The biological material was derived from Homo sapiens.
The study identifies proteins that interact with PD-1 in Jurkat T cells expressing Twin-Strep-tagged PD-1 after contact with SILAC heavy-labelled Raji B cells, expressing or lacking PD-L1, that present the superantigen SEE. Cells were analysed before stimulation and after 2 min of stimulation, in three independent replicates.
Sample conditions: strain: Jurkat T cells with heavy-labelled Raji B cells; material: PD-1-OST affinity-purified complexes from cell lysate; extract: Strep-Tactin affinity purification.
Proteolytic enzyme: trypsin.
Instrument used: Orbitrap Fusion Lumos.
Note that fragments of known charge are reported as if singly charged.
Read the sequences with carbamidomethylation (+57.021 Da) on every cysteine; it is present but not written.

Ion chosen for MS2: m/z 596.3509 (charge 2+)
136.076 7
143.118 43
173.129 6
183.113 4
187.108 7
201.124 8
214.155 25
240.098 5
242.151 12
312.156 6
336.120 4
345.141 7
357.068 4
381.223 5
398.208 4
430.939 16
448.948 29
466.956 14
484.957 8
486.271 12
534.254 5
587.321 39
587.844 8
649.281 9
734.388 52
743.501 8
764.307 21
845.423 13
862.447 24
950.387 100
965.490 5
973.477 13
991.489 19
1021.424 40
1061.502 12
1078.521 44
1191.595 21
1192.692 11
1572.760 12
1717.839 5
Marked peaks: none
Peptide: no confident match
Neutral mass: 1190.687 Da